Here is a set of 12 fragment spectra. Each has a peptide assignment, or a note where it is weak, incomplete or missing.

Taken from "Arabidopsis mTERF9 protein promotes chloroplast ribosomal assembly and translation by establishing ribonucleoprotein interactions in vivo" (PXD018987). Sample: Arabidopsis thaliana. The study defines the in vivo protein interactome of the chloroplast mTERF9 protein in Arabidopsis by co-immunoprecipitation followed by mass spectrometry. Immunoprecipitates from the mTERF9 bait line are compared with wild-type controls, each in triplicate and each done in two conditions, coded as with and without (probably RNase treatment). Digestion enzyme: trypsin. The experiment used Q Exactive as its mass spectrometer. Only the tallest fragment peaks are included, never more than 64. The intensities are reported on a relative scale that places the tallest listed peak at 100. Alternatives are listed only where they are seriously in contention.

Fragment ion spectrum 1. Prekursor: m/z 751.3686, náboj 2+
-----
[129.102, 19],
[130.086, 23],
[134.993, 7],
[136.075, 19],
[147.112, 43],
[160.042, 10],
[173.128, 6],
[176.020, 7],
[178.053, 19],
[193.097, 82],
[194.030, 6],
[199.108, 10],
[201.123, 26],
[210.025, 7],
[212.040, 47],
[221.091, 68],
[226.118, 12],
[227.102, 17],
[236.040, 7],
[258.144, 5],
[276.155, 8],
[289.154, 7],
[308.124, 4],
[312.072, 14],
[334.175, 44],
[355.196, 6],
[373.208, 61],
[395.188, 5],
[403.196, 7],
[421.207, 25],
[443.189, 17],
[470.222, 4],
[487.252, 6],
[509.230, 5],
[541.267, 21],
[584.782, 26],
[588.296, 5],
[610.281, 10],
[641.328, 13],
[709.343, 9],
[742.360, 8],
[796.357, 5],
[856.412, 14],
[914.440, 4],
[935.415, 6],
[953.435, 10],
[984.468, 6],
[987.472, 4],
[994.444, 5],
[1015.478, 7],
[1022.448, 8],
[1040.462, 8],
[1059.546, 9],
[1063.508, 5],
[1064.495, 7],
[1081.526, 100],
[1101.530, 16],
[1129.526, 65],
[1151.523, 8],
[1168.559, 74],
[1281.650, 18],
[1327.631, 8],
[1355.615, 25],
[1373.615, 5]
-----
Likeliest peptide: no reliable match

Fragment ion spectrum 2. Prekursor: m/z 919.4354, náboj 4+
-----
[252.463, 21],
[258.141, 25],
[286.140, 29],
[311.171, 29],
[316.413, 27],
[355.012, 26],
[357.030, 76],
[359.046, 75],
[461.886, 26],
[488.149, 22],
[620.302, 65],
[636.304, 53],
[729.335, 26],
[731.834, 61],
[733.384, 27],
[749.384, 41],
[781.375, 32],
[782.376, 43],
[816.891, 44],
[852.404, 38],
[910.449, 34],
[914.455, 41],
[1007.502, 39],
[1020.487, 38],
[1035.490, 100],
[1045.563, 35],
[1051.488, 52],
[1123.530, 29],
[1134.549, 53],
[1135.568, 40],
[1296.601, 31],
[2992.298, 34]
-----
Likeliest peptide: KMSKEVEDSELADVAAVSAGNNYEVGNMIAEAMAK as its M+3 isotope (0.60); else KMSKEVEDSELADVAAVSAGNN[+0.9840]YEVGNMIAEAMAK as its M+2 isotope (0.15); else KMSKEVEDSELADVAAVSAGN[+0.9840]NYEVGNMIAEAMAK as its M+2 isotope (0.15)
Fragment annotation (first sequence):
mz,ion
620.302,y6
733.384,y7
1035.490,y10
1134.549,y11
1020.487,y20 2+
731.834,b13 2+
781.375,b14 2+
816.891,b15 2+
852.404,b16 2+
1123.530,b22 2+
258.141,int AVS
286.140,int ADV

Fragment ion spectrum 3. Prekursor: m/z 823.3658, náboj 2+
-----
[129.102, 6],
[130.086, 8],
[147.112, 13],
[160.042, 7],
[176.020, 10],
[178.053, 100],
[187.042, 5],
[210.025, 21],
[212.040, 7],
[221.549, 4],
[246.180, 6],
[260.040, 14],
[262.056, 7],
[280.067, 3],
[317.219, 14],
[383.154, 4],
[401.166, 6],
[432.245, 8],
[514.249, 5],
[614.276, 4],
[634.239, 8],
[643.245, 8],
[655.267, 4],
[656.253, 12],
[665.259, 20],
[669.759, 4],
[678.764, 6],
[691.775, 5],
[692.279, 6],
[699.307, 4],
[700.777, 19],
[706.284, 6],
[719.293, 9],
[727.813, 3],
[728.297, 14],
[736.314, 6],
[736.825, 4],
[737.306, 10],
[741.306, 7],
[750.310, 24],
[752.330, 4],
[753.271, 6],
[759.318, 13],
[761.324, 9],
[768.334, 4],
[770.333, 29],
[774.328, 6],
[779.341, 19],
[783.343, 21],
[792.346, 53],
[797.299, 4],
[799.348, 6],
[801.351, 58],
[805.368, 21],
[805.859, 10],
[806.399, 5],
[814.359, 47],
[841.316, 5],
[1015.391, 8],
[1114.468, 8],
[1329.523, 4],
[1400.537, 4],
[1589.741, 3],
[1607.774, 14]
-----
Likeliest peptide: ETSTIVGDGSTQDAVK with a calcium ion in place of two protons (+37.947 Da); the site is not settled (0.90)
From protein: Chaperonin 60 subunit beta 1, chloroplastic (CPN60B1, P21240)
Fragment annotation:
mz,ion
147.112,y1
246.180,y2
317.219,y3
432.245,y4
1015.391,y10
1114.468,y11
614.276,y12 2+
841.316,b8
1329.523,b13
1400.537,b14
129.102,y1-H2O
130.086,y1-NH3
699.307,y14-H2O 2+
401.166,b4-H2O
514.249,b5-H2O
814.359,precursor-H2O 2+

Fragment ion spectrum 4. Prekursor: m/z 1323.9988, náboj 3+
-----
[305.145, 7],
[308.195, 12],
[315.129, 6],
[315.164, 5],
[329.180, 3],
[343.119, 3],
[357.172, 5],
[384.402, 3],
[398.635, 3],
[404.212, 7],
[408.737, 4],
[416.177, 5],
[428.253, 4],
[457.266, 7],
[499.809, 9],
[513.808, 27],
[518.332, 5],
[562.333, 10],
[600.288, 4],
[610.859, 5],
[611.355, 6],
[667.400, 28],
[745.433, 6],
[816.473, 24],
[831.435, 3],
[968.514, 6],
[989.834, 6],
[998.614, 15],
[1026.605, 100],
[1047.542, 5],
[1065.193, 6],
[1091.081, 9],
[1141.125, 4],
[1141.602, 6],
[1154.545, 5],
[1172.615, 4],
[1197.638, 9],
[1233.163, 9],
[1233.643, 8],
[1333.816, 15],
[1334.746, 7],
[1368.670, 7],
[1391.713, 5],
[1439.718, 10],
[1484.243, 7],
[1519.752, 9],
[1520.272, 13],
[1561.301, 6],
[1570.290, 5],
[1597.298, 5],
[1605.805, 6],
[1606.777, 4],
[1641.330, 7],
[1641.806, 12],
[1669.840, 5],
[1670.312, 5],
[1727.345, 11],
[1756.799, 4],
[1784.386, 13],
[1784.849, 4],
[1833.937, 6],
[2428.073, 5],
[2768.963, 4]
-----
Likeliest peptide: RKPTVYAPLPPLPAEW[+31.9898]SPFTLASDDGGAATAAGDLVSGAA (0.80); else other (0.20)
Fragment annotation:
mz,ion
305.145,y4
404.212,y5
745.433,b6
816.473,b7
408.737,b7 2+
457.266,b8 2+
1026.605,b9
513.808,b9 2+
562.333,b10 2+
610.859,b11 2+
667.400,b12 2+
968.514,b17 2+
1197.638,b21 2+
1233.163,b22 2+
1391.713,b25 2+
1484.243,b28 2+
1519.752,b29 2+
1570.290,b30 2+
1605.805,b31 2+
1641.330,b32 2+
1669.840,b33 2+
1727.345,b34 2+
1439.718,b27-H2O 2+
1561.301,b30-H2O 2+
1597.298,b31-NH3 2+
998.614,a9
308.195,int PLP
315.129,int AAGD
315.164,int AATA
518.332,int PLPPL
611.355,b11 2+ isotope

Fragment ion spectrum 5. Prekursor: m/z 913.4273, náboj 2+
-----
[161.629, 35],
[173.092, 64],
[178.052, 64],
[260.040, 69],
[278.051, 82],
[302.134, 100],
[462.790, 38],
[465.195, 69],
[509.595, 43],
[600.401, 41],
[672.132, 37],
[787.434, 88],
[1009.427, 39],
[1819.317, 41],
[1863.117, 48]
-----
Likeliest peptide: TAEYVDSASDPEKQTGK (0.90)
PTMs: none; Calculated monoisotopic mass: 1824.8378 Da; Error: +1.3 ppm; Share of listed intensity explained: 37%; Cleavages seen: 4 of 16; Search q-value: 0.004; Specificity: one end was not made by the enzyme
Fragment annotation:
mz,ion
787.434,y7
173.092,b2
302.134,b3
465.195,b4

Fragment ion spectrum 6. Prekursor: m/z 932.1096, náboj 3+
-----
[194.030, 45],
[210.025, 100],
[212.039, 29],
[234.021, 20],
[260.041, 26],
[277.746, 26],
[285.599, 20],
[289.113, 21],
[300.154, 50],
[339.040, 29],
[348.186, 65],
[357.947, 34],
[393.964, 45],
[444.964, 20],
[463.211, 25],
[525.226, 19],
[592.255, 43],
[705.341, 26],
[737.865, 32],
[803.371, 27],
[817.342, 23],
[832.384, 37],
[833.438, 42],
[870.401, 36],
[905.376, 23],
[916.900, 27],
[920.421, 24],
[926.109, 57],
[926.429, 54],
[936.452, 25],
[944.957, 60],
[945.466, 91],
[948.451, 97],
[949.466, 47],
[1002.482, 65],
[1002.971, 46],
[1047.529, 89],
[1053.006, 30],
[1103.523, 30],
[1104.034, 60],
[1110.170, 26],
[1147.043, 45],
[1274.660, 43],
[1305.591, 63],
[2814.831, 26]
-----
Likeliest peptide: LADSNSTTN[+0.9840]GNKDAENLVDKLEDNSK as its M+1 isotope (0.90)
PTMs: deamidation on N9; Calculated monoisotopic mass: 2792.2948 Da; Share of listed intensity explained: 58%; Cleavages seen: 17 of 25
Fragment annotation:
mz,ion
348.186,y3
463.211,y4
592.255,y5
705.341,y6
833.438,y7
948.451,y8
1047.529,y9
1274.660,y11
737.865,y13 2+
944.957,y17 2+
1002.482,y18 2+
1053.006,y19 2+
1103.523,y20 2+
1147.043,y21 2+
870.401,y24 3+
300.154,b3
905.376,b9
817.342,b16 2+
936.452,y17-NH3 2+
926.109,precursor-NH3 3+
289.113,int SNS
945.466,y17 2+ isotope
1104.034,y20 2+ isotope

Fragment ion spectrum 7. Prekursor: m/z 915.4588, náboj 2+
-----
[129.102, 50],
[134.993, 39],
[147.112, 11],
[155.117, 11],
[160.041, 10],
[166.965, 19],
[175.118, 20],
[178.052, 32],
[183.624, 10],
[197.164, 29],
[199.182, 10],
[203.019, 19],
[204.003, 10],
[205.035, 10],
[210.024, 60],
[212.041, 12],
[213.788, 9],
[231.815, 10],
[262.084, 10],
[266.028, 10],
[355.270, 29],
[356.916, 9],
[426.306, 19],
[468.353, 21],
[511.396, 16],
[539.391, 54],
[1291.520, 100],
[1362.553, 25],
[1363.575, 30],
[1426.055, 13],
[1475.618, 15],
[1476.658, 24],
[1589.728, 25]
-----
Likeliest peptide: KLILAPWCDEEEVER (0.90)
PTMs: none; Calculated monoisotopic mass: 1828.9029 Da; Error: +0.1 ppm; Share of listed intensity explained: 36%; Cleavages seen: 4 of 14; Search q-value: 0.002
Fragment annotation:
mz,ion
175.118,y1
1291.520,y10
1362.553,y11
1475.618,y12
355.270,b3
468.353,b4
539.391,b5
511.396,a5

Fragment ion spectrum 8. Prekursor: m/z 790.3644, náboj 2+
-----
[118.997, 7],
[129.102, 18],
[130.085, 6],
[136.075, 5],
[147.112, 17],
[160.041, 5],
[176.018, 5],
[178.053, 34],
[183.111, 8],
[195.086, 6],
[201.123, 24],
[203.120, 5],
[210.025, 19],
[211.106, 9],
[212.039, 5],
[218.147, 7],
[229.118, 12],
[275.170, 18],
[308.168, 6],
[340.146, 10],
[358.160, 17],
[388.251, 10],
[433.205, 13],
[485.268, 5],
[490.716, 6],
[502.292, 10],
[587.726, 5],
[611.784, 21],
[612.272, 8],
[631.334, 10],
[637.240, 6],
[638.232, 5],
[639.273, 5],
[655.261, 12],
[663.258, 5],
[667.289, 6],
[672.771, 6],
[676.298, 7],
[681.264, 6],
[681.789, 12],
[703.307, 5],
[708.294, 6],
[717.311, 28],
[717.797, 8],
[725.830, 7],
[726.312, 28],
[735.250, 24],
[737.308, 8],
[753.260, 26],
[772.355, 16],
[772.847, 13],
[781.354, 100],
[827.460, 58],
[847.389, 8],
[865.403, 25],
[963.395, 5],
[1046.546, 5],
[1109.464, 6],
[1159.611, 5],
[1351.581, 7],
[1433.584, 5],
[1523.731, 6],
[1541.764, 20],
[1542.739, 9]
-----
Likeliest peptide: EVELEDPVENIGAK with a calcium ion in place of two protons (+37.947 Da) (unlocalised) (0.90)
Fragment annotation:
mz,ion
147.112,y1
218.147,y2
275.170,y3
388.251,y4
502.292,y5
631.334,y6
827.460,y8
1109.464,y10
611.784,y11 2+
1351.581,y12
676.298,y12 2+
725.830,y13 2+
229.118,b2
358.160,b3
638.232,b5
753.260,b6
1433.584,b13
129.102,y1-H2O
130.085,y1-NH3
485.268,y5-NH3
667.289,y12-H2O 2+
717.311,y13-NH3 2+
211.106,b2-H2O
340.146,b3-H2O
735.250,b6-H2O
201.123,a2
781.354,precursor-H2O 2+

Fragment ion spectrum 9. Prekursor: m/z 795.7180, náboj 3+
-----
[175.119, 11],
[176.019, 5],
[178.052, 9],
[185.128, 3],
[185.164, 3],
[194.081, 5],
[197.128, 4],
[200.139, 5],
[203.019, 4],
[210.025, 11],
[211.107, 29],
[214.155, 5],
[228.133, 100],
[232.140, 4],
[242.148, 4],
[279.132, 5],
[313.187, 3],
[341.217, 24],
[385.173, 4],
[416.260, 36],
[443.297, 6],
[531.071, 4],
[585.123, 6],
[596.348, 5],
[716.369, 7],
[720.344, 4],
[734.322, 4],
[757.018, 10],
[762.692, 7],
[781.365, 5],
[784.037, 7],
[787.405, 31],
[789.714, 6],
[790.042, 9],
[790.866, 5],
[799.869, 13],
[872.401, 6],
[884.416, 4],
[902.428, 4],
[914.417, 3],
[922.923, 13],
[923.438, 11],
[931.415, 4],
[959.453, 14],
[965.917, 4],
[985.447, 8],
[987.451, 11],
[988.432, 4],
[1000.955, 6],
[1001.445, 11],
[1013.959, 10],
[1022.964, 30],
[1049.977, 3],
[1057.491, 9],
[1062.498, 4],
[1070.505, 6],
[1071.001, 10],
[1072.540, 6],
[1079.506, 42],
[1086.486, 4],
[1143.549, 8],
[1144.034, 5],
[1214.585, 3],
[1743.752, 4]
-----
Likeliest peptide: unknown

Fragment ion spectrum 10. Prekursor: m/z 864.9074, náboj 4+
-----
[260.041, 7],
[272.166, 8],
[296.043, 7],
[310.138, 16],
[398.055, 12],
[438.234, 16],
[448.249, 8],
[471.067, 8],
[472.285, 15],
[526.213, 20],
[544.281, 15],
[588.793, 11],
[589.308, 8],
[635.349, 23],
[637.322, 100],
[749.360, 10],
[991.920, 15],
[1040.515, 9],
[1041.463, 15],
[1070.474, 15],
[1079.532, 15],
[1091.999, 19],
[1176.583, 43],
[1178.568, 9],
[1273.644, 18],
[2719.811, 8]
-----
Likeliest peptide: KPPDPDNDVYDFREMYVTPPDTDIYSIPR as its M+1 isotope (0.90)
PTMs: none; Calculated monoisotopic mass: 3454.6027 Da; Share of listed intensity explained: 68%; Cleavages seen: 8 of 28; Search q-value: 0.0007
Fragment annotation:
mz,ion
472.285,y4
635.349,y5
1079.532,y9
1176.583,y10
588.793,y10 2+
1273.644,y11
637.322,y11 2+
438.234,b4
991.920,b16 2+
1041.463,b17 2+
310.138,int PPD
526.213,int PPDTD

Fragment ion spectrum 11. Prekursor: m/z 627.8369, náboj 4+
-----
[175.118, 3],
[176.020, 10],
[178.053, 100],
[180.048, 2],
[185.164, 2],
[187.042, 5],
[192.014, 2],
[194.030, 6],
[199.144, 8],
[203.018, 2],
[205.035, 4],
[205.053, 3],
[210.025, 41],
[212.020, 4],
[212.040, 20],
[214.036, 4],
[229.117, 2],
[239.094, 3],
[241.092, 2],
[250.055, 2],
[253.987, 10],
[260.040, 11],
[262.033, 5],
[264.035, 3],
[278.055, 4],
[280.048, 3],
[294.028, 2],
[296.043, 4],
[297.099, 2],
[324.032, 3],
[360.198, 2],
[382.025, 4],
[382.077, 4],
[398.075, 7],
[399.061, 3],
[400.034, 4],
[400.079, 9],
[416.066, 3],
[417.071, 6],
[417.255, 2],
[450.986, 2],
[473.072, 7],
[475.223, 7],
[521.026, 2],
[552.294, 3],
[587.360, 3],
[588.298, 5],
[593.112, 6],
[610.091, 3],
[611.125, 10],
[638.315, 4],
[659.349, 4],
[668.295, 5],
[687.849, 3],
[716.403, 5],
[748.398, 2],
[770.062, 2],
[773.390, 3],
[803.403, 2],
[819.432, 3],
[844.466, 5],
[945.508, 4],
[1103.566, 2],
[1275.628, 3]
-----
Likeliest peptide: VVLTKEM[+15.9949]TTIVGDGTTQEAVNKR as its M+2 isotope (0.90)
PTMs: oxidation on M7; Calculated monoisotopic mass: 2505.3109 Da; Share of listed intensity explained: 12%; Cleavages seen: 10 of 22; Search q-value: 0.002
Fragment annotation:
mz,ion
175.118,y1
417.255,y3
587.360,y5
716.403,y6
844.466,y7
945.508,y8
1103.566,y10
552.294,y10 2+
1275.628,y12
638.315,y12 2+
687.849,y13 2+
770.062,y21 3+
199.144,b2

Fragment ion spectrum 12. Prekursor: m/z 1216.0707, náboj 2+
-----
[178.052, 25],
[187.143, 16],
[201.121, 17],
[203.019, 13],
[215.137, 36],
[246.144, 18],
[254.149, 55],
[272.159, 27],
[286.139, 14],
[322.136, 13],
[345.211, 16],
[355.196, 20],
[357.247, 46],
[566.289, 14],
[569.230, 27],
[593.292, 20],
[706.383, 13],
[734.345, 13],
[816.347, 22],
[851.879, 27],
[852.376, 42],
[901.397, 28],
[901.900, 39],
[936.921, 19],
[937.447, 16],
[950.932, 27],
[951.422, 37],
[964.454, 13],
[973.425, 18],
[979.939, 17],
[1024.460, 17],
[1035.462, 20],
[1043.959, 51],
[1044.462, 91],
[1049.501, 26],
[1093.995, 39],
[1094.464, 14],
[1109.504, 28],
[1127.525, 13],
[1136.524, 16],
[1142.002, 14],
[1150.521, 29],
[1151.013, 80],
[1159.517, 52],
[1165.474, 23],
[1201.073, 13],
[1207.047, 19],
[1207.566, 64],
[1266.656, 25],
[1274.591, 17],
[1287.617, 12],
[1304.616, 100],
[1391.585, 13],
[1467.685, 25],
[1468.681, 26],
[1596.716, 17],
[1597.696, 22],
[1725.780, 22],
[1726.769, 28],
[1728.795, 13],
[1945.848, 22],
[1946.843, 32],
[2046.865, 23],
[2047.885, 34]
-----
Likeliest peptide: ITGITGYEEYPASPNVAVGEVNL, carrying a calcium ion in place of two protons (+37.947 Da) at an undetermined site (0.90)
Fragment annotation:
mz,ion
246.144,y2
345.211,y3
569.230,y5
1049.501,y10
1136.524,y11
1207.566,y12
1304.616,y13
1467.685,y14
1596.716,y15
1725.780,y16
1945.848,y18
2046.865,y19
215.137,b2
272.159,b3
706.383,b7
964.454,b9
1127.525,b10
254.149,b3-H2O
1109.504,b10-H2O
187.143,a2
1207.047,precursor-H2O 2+
566.289,int PASPNV
1468.681,y14 isotope
1726.769,y16 isotope
1946.843,y18 isotope
2047.885,y19 isotope